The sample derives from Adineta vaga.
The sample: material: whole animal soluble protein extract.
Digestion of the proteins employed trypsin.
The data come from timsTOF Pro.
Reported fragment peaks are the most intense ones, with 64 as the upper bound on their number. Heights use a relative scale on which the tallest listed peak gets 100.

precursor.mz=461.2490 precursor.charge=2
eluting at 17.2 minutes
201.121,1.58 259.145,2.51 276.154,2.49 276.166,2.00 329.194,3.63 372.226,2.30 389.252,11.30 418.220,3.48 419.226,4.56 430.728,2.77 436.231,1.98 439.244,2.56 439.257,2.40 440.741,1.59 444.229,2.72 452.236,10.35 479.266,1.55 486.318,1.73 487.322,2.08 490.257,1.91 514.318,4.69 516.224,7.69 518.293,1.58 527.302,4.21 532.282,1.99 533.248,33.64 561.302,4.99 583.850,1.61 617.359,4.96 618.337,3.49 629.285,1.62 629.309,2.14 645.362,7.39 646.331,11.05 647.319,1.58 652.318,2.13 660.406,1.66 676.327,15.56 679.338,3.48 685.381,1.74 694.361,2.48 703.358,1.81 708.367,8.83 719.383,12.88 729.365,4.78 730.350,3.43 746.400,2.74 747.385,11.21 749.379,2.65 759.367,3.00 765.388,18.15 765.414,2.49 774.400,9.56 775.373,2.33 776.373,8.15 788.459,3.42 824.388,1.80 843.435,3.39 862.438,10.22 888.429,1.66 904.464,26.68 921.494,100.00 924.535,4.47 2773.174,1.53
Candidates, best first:
#1 RGFGDLTR (very high)
Chemical formula: C39H64N14O12
Error: +0.7 ppm
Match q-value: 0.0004
Residues the ladder does not order: none
Interpreted peaks: 921.49: prec; 533.25: b5; 765.39: y7; 719.38: a7; 389.25: y3; 747.39: b7; 646.33: b6; 452.24: prec-H2O^2+; 708.37: y6; 516.22: b5-NH3; 561.30: y5; 729.37: b7-H2O; 618.34: a6; 418.22: b4; 730.35: b7-NH3; 259.15: y2-NH3; 372.23: y3-NH3; 629.31: b6-NH3; 276.17: y2